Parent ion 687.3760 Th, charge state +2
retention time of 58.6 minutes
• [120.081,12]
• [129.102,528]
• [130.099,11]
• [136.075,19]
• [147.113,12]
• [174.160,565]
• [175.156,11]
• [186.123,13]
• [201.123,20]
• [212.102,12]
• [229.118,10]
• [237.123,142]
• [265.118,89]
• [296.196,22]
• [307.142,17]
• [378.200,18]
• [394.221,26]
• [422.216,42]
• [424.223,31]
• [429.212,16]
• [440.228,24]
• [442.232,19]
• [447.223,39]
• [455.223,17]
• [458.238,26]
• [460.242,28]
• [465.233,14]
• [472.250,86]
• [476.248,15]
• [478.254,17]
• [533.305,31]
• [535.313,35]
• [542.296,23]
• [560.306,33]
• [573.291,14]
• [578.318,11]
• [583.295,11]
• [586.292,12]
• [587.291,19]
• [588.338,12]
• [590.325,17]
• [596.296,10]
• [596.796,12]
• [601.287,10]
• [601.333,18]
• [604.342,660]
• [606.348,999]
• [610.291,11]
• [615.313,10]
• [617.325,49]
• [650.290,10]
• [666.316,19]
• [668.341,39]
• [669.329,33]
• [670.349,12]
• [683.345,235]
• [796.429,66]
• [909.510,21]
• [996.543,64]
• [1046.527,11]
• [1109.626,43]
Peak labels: y1 +K at 147.11 | y4 +PNN at 472.25 | y5 +N at 586.29 | y6 +P at 683.35 | y7 +I at 796.43 | y8 +L at 909.51 | y9 +S at 996.54 | y10 +L at 1109.63 | b2 +TY at 265.12 | b3 +L at 378.20 | b4 +S at 465.23 | b5 +L at 578.32 | y1-H2O at 129.10 | y4-NH3 at 455.22 | y6-NH3 at 666.32 | b4-H2O at 447.22 | b5-H2O at 560.31 | a2 at 237.12 | Imm-Y at 136.08
First choice: TYLSLIPNPNNK
Est. probability: 99%
Modified residues: none
Error: +1.7 ppm
Bond coverage: 8 of 11
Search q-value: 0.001
Protein match: Secreted beta-glucosidase SIM1 (SIM1, Q5AKU5)
Protein's organism: Candida albicans
Neutral mass: 1372.737 Da
Residues whose order the peaks leave open: T1-Y2, P9-N11

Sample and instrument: Taxon: Candida albicans. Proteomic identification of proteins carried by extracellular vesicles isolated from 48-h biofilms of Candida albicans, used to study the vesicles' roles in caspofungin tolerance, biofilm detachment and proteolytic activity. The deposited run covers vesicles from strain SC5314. Sample conditions: strain: SC5314; material: biofilm-derived extracellular vesicles; medium: RPMI 1640 with HEPES; time: 48 h biofilm growth. The proteins underwent trypsin digestion. Spectrometer: Q Exactive HF.